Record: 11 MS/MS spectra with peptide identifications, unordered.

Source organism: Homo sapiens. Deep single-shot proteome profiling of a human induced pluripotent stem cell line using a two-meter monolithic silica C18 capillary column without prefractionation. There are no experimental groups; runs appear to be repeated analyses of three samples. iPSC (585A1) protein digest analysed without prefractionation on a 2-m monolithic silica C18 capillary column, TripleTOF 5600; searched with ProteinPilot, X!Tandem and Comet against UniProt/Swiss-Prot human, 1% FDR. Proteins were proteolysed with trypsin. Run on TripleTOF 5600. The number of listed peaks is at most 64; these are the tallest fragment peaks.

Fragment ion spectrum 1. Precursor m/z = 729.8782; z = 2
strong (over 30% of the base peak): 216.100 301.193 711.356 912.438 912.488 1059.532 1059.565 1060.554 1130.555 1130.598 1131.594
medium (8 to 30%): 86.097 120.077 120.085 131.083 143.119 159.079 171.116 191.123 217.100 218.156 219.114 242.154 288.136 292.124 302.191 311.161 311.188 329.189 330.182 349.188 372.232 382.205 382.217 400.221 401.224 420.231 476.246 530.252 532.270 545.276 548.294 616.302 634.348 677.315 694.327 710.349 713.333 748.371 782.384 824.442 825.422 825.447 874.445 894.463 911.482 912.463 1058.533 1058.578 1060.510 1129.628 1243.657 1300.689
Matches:
  SAGLAFSLYQAMAK picked at isotope +1 (confidence 0.90)
Modifications: none
Peaks accounted for:
ion	m/z
imm. L/I	86.097
a2	131.083
b2	159.079
b3	216.100
y2	218.156
internal-AGL	242.154
b4	329.189
y3	349.188
b5-H2O	382.205
b5	400.221
y4	420.231
y5	548.294
b7-H2O	616.302
y6-NH3	694.327
y6	711.356
y7	824.442
y7 iso1	825.447
y8-NH3	894.463
y8	911.482
y8 iso1	912.488
y9	1058.533
y9 iso1	1059.532

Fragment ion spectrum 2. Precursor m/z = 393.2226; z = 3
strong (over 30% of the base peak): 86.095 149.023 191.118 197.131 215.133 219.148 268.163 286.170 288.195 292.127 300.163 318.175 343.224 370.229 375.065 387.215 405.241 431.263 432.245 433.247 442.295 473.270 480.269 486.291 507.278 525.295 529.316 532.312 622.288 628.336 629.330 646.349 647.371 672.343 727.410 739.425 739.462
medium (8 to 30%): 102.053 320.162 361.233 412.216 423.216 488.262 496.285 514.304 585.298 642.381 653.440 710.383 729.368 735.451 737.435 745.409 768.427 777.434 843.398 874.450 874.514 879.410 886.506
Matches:
  LTAFVNTLNGK (confidence 0.95)
Modifications: none
Peaks accounted for:
ion	m/z
imm. L/I	86.095
b2-H2O	197.131
b3-H2O	268.163
y3-H2O	300.163
y3	318.175
parent-H2O+++	387.215
y4	431.263
b4	433.247
y9-H2O++	473.270
b5-H2O	514.304
b5	532.312
b6-H2O	628.336
b6-NH3	629.330
b6	646.349
y7-H2O	727.410
y7	745.409

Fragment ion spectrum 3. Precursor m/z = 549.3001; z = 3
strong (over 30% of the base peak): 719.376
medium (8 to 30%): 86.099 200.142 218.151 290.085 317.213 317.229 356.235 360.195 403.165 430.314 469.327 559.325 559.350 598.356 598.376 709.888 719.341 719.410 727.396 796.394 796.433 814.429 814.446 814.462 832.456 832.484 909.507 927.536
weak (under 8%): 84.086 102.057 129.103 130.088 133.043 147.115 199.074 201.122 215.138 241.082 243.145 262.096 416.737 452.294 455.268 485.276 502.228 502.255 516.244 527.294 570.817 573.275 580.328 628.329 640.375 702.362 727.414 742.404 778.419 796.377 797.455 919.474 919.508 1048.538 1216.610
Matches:
  KNILEESLC(+57.02)ELVAK (confidence 0.99)
Modifications: carbamidomethylation on C9
Peaks accounted for:
ion	m/z
imm. L/I	86.099
imm. E	102.057
y1-H2O	129.103
y1-NH3	130.088
imm. C(cam)	133.043
y1	147.115
y2-H2O	200.142
y2-NH3	201.122
y2	218.151
b2	243.145
y3	317.213
b3	356.235
y6++	360.195
internal-LC(+57.02)E	403.165
y7++	416.737
b4-NH3	452.294
y5	559.350
b5	598.356
y6-NH3	702.362
y6	719.376
b6	727.396
b7-H2O	796.433
b7	814.429
y7-H2O	814.446
y7	832.456
b8-H2O	909.507
y8	919.508
y9	1048.538
b10	1216.610

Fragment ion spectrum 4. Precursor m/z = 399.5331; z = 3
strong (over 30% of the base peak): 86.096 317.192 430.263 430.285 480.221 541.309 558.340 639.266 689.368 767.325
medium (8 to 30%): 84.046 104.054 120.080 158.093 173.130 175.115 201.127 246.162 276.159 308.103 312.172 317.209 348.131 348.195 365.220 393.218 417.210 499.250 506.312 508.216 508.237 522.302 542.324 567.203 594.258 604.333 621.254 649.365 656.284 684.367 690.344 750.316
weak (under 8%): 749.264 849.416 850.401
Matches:
  TVFC(+57.02)MQLAAR (confidence 0.99)
Modifications: carbamidomethylation on C4
Peaks accounted for:
ion	m/z
imm. Q-NH3	84.046
imm. L/I	86.096
imm. M	104.054
imm. F	120.080
y1-NH3	158.093
a2	173.130
y1	175.115
b2	201.127
y3	317.192
b3	348.195
y4	430.285
b4	508.216
y5-NH3	541.309
y5	558.340
b5-H2O	621.254
b5	639.266
y6	689.368
b6	767.325
y7	849.416

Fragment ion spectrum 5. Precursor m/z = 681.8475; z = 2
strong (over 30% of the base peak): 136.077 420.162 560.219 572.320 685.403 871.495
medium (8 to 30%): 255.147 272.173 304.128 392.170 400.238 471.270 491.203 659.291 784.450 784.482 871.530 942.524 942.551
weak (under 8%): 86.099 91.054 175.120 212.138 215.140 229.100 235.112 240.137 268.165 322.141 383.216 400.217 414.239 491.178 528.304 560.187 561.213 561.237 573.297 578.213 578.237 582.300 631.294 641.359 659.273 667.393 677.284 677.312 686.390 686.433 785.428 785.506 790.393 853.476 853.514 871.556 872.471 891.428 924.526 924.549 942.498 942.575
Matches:
  DSIRTLC(+57.02)DNLR (confidence 0.90)
Modifications: carbamidomethylation on C7
Peaks accounted for:
ion	m/z
imm. L/I	86.099
y1	175.120
b5	573.297
y5-H2O	659.291
y5	677.312
b6	686.390
y6	790.393
y7	891.428

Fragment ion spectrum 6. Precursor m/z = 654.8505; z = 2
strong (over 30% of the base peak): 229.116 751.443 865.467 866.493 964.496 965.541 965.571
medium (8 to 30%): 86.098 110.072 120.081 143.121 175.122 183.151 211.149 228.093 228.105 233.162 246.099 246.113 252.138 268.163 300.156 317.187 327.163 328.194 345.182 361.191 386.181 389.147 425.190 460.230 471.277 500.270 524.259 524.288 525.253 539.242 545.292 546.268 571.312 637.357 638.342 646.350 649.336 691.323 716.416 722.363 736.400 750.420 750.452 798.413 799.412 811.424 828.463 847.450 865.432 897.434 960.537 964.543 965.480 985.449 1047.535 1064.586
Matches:
  SSAVVDLLYWR (confidence 0.99)
Modifications: none
Peaks accounted for:
ion	m/z
imm. L/I	86.098
y1	175.122
b3-H2O	228.105
b3	246.113
a4	317.187
internal-VDL	328.194
b4	345.182
y3	524.259
y4	637.357
parent-NH3++	646.350
y5	750.452
y6-H2O	847.450
y6	865.467
y7	964.543

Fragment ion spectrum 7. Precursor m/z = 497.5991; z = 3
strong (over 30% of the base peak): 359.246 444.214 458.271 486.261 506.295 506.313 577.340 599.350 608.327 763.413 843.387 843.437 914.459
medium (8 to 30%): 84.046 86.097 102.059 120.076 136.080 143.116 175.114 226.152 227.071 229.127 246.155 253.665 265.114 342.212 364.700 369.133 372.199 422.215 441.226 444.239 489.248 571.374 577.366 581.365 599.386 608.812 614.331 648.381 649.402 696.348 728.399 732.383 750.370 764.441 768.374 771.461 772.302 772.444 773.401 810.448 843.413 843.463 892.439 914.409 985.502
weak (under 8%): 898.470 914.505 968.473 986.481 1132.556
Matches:
  RISEIEDAAFLAR (confidence 0.99)
Modifications: none
Peaks accounted for:
ion	m/z
imm. L/I	86.097
y2-NH3	229.127
y2	246.155
y3-NH3	342.212
y3	359.246
b6++	364.700
b7++	422.215
a4	458.271
b4	486.261
y4	506.313
y5	577.340
b5	599.350
b11-H2O++	614.331
y6	648.381
b6	728.399
y7	763.413
b7	843.413
y8	892.439
b8	914.459
b9-NH3	968.473
b9	985.502
b10	1132.556

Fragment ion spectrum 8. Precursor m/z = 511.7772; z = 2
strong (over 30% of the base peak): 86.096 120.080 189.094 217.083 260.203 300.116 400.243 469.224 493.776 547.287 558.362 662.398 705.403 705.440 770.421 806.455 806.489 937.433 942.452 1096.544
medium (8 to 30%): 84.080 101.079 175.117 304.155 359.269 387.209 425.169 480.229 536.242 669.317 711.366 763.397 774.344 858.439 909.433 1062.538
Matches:
  DTTFAQVLK (confidence 0.99)
Modifications: none
Peaks accounted for:
ion	m/z
imm. K-NH3	84.080
imm. L/I	86.096
imm. F	120.080
b2	217.083
y2	260.203
b3-H2O	300.116
y3	359.269
b5	536.242
y5	558.362
y6	705.440
y7	806.489
b8-H2O	858.439

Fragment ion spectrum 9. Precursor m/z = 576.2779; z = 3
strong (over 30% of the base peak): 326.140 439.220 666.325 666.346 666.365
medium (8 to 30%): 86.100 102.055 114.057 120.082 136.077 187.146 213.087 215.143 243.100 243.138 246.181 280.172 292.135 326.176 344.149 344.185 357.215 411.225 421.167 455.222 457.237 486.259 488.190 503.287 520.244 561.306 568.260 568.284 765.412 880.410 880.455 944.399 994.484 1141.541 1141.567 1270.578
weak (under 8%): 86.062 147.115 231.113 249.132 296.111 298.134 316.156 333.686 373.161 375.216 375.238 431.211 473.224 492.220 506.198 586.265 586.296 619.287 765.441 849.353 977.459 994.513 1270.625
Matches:
  (+42.01)-AETLEFNDVYQEVK (confidence 0.99)
Modifications: acetylation on the N-terminus
Peaks accounted for:
ion	m/z
imm. E	102.055
b1	114.057
imm. F	120.082
imm. Y	136.077
y1	147.115
b2	243.100
y4-H2O++	243.138
y2	246.181
a3	316.156
b3-H2O	326.140
b3	344.149
y3-H2O	357.215
y3	375.216
b4-H2O	439.220
b4	457.237
internal-ETLE	473.224
y4-NH3	486.259
y4	503.287
internal-VYQE	520.244
b5-H2O	568.260
b5	586.265
y5	666.346
y6	765.412
y7	880.455
b8-H2O	944.399
y8-NH3	977.459
y8	994.484
y9	1141.541
y10	1270.578

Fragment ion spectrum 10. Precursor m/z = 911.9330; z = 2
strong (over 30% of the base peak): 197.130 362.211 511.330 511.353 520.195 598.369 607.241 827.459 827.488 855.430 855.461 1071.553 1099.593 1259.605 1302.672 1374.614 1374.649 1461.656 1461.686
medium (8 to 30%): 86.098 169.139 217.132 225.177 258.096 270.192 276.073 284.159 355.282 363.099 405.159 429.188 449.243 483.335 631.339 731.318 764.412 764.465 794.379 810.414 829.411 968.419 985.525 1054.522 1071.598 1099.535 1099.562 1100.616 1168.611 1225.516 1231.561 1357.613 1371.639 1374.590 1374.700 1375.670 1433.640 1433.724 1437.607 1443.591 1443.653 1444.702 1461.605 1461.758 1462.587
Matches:
  RLLQSPC(+57.02)PFC(+57.02)DSPVF (confidence 0.99)
Modifications: carbamidomethylation on C7 and carbamidomethylation on C10
Peaks accounted for:
ion	m/z
imm. L/I	86.098
b2	270.192
internal-SPV	284.159
a3	355.282
y3	362.211
internal-C(+57.02)DS	363.099
internal-C(+57.02)PF	405.159
y4	449.243
b4	511.330
b5	598.369
a7	827.459
b14++	829.411
b7	855.461
y8	968.419
b9	1099.562
y10	1225.516
b10	1259.605
b11-NH3	1357.613
b11	1374.614
b12-H2O	1443.653
b12	1461.656

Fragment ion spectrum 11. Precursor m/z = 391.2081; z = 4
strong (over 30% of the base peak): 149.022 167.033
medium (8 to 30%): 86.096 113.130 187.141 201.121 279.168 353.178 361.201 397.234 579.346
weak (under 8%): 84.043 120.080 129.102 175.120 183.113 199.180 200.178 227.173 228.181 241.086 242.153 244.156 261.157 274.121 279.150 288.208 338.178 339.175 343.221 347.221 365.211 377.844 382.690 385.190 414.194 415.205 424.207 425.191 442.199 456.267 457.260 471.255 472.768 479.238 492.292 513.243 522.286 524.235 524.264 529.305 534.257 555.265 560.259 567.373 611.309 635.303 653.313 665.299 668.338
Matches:
  TVHSLAC(+57.02)LLTQYR (confidence 0.85)
Modifications: carbamidomethylation on C7
Peaks accounted for:
ion	m/z
imm. L/I	86.096
y1	175.120
b2-H2O	183.113
b2	201.121
b3	338.178
b7++	385.190
y6++	397.234